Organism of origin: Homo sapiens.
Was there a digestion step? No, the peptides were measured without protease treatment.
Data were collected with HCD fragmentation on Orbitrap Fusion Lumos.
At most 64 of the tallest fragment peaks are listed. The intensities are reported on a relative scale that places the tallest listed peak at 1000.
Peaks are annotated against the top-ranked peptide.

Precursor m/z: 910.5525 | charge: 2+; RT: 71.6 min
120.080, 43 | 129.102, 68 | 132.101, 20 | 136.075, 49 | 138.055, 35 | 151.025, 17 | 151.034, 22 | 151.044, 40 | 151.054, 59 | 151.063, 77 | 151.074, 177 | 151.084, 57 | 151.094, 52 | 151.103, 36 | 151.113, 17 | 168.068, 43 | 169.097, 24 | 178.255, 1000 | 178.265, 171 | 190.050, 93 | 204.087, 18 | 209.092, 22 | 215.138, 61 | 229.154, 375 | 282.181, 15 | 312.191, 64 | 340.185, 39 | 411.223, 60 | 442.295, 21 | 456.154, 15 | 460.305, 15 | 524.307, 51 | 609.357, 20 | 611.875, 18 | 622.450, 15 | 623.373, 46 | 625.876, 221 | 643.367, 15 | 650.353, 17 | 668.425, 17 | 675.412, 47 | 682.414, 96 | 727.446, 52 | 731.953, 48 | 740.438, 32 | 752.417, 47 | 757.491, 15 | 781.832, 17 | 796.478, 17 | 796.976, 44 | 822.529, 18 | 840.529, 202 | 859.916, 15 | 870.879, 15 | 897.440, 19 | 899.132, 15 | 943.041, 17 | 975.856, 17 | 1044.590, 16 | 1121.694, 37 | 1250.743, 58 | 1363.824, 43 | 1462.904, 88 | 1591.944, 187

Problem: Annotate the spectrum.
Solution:
  132.101 y1 +I
  229.154 y2 +P
  796.976 y15^2
  727.446 b7
  840.529 b8 +I
  1121.694 b11 +PAL
  1250.743 b12 +E
  625.876 b12^2
  1363.824 b13 +L
  682.414 b13^2
  1462.904 b14 +V
  731.953 b14^2
  1591.944 b15 +E
  796.478 b15^2
  340.185 y3-H2O
  282.181 b3-NH3
  822.529 b8-H2O
  411.223 internal PALE
  524.307 internal PALEL
  623.373 internal PALELV

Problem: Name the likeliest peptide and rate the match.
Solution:
  KVASKNVIPALELVEPI (99%)